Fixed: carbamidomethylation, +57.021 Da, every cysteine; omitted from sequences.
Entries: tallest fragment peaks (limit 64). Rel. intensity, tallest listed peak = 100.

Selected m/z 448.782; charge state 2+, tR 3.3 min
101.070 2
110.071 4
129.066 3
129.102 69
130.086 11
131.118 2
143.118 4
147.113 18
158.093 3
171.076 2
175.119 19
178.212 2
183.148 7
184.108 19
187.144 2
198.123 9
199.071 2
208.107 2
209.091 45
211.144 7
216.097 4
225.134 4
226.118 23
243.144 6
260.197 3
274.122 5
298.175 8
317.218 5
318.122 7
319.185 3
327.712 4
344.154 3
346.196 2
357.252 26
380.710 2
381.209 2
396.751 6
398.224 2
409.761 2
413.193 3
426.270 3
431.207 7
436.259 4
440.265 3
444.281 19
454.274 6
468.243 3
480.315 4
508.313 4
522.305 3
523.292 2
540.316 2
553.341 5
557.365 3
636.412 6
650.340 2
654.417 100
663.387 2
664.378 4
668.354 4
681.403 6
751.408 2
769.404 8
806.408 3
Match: NKPLSPIK
Estimated probability: 0.99
Lower-ranked matches: none close
Chemical formula: C41H73N11O11
Monoisotopic mass: 895.5491 Da
Explained intensity: 61%
Residues the ladder does not order: N1-K2
Matched peaks: 129.102 -> y1-H2O, 130.086 -> y1-NH3, 147.113 -> y1, 183.148 -> int(PL-CO), 211.144 -> int(PL), 225.134 -> b2-H2O, 226.118 -> b2-NH3, 243.144 -> b2, 260.197 -> y2, 298.175 -> int(PLS), 319.185 -> b6++, 327.712 -> y6++, 357.252 -> y3, 426.270 -> y4-H2O, 436.259 -> b4-NH3, 440.265 -> prec-NH3++, 444.281 -> y4, 508.313 -> int(PLSPI), 522.305 -> b5-H2O, 523.292 -> b5-NH3, 540.316 -> b5, 557.365 -> y5, 636.412 -> y6-H2O, 654.417 -> y6

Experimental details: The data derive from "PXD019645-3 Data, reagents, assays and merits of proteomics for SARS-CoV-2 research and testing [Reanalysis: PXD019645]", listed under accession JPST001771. Sample conditions: material: cells. The enzyme used for digestion was trypsin. Note that the instrument was Orbitrap Fusion Lumos.